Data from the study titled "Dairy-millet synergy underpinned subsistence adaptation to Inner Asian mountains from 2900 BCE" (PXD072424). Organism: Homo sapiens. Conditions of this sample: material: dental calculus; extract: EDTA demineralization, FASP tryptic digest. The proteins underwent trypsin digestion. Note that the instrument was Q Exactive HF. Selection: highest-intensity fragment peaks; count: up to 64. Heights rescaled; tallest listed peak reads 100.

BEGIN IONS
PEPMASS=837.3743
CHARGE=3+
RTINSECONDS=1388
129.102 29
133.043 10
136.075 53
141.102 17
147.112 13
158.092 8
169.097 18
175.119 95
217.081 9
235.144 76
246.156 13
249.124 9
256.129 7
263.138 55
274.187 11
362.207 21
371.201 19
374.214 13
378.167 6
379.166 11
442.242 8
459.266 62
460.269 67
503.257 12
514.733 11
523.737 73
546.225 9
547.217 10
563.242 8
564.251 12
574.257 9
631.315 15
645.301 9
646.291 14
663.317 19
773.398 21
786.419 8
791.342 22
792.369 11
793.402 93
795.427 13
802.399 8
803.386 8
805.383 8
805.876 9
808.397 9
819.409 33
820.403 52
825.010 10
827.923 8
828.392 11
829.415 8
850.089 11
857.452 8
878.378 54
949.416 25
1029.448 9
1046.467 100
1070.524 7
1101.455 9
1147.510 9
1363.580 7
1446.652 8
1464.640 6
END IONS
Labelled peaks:
* 175.119 = y1 +R
* 246.156 = y2 +A
* 374.214 = y3 +Q
* 503.257 = y4 +Q[+0.9840]
* 631.315 = y5 +Q
* 791.342 = y6 +C[+57.0215]
* 878.378 = y7 +S
* 949.416 = y8 +A
* 1046.467 = y9 +P
* 523.737 = y9++
* 1147.510 = y10 +T
* 574.257 = y10++
* 263.138 = b2 +YV
* 362.207 = b3 +V
* 786.419 = b7
* 857.452 = b8 +A
* 1363.580 = b13
* 1464.640 = b14 +T
* 158.092 = y1-NH3
* 1029.448 = y9-NH3
* 514.733 = y9-H2O++
* 1070.524 = b11-H2O
* 235.144 = a2
* 141.102 = int(PA-CO)
* 169.097 = int(PA)
* 217.081 = int(N[+0.9840]T)
* 256.129 = int(PAS)
* 133.043 = imm(C(cam))
* 136.075 = imm(Y)
Top hit: YVVVSHTAGSSC[+57.0215]N[+0.9840]TPASC[+57.0215]QQ[+0.9840]QAR - fairly confident, 85%; alternatively YVVVSHTAGSSC[+57.0215]N[+0.9840]TPASC[+57.0215]QQQ[+0.9840]AR - doubtful, 5%
Mods: carbamidomethylation on C12, deamidation on N13, carbamidomethylation on C18 and deamidation on Q20 | Precursor error: +1.9 ppm | Share of listed intensity explained: 54% | Cleavages seen: 14 of 22 | Species: Homo sapiens